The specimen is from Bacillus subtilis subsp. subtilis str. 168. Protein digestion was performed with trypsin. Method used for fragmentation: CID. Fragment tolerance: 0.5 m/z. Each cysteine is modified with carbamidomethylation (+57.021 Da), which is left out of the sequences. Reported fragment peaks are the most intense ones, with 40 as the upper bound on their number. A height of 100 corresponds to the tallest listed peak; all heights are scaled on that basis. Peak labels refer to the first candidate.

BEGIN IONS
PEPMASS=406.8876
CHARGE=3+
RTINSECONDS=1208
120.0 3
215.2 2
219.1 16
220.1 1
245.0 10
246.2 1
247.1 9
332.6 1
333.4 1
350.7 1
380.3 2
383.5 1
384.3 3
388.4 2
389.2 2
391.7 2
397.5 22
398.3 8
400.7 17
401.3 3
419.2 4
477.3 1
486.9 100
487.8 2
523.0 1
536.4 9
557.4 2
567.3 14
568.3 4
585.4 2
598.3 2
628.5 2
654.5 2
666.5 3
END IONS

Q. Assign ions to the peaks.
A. [(400.7, "y7(2+)"), (486.9, "y9(2+) +GD"), (536.4, "y10(2+) +V"), (247.1, "b2 +FV"), (419.2, "b4 +GD"), (219.1, "a2"), (245.0, "b5-H2O(2+) or b5-NH3(2+)")]

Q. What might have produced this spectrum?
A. FVGDSRIPAEK
ID confidence: 95%

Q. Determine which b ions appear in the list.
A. b2 and b4.